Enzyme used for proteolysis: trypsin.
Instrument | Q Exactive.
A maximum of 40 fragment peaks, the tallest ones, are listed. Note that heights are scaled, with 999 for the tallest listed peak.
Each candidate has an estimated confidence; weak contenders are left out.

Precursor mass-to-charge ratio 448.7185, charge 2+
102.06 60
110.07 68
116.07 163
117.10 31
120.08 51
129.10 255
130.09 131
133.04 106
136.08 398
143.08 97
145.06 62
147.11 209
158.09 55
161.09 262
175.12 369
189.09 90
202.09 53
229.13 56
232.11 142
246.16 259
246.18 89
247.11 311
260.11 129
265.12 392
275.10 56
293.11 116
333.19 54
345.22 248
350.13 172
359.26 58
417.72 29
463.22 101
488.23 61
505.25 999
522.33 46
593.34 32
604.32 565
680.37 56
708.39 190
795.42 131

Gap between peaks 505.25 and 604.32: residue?
The observed gap, 99.07, agrees with the residue mass of valine (V), 99.07.

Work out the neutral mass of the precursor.
Subtract 1.00728 from the m/z and multiply the result by 2: 895.422 Da.

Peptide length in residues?
Residues: 7.

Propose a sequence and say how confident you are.
EYVC(cam)VAR
Confidence: near certain, 99%

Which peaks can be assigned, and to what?
y1 175.12, y2 246.16, y3 345.22, y4 505.25, y5 604.32, b2 293.11, y1-NH3 158.09, y2-NH3 229.13, y4-NH3 488.23, b2-H2O 275.10, a1 102.06, a2 265.12, VC(cam)-CO internal 232.11, VC(cam) internal 260.11, imm. C(cam) 133.04, imm. Y 136.08
Looks chimeric with: TSGEYLVK, charge 2, m/z 448.74; its peaks: y1 147.11, b2 189.09, y2 246.18, y3 359.26, y4 522.33, y6 708.39, y7 795.42